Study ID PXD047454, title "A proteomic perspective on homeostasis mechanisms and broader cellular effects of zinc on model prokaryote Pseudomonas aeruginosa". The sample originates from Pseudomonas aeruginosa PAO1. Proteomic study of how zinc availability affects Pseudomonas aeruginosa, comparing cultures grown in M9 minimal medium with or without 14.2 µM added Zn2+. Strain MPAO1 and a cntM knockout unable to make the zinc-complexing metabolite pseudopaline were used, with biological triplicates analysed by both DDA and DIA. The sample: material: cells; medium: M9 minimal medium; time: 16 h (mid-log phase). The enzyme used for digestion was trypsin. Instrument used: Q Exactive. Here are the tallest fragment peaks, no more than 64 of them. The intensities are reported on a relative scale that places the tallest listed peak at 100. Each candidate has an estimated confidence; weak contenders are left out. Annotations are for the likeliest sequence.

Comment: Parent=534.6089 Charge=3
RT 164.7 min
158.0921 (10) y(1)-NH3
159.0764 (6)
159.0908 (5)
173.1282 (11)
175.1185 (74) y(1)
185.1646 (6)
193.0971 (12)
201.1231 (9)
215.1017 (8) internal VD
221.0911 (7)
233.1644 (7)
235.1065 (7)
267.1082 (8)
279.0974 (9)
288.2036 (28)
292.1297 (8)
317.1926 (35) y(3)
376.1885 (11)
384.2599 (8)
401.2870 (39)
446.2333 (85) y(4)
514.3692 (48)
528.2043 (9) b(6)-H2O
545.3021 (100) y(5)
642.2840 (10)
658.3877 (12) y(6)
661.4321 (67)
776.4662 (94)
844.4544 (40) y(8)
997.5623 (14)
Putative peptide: SGANSEIVDALVEAAR
Confidence: 90%
PTMs: none; Chemical formula: C66H112N20O26; Theoretical neutral mass: 1600.8057 Da; Explained intensity: 47%; Bonds covered: 6 of 15; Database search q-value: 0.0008
Likely interfering peptide: AGYDFLLLR [z=2] - y(2) 288.2036, b(3) 292.1297, y(3) 401.2870, y(4) 514.3692, y(6) 776.4662